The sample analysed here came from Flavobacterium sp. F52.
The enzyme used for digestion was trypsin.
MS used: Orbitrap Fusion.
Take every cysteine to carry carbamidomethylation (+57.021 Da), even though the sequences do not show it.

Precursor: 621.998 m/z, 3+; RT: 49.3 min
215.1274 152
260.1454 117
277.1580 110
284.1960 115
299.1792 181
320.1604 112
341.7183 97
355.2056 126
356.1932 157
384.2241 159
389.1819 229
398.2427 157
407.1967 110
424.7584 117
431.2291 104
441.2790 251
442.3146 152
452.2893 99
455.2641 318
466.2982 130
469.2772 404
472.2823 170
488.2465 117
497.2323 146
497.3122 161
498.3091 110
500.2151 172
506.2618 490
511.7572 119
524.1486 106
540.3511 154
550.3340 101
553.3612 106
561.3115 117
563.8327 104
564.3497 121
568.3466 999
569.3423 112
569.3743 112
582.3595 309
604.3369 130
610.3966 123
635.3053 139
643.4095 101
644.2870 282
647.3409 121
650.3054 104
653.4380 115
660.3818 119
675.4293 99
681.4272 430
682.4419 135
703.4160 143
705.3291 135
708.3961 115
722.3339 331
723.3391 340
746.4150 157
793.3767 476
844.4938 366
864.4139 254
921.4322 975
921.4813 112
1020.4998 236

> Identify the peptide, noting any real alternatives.
LAGGVAVLYVGAASEVEMK (firm)

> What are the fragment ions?
* 407.1967 = y3
* 506.2618 = y4
* 635.3053 = y5
* 722.3339 = y6
* 793.3767 = y7
* 864.4139 = y8
* 921.4322 = y9
* 1020.4998 = y10
* 398.2427 = b5
* 469.2772 = b6
* 568.3466 = b7
* 681.4272 = b8
* 844.4938 = b9
* 260.1454 = y2-H2O
* 389.1819 = y3-H2O
* 488.2465 = y4-H2O
* 550.3340 = b7-H2O
* 441.2790 = a6
* 540.3511 = a7
* 653.4380 = a8
* 284.1960 = internal-AVL
* 320.1604 = internal-YVG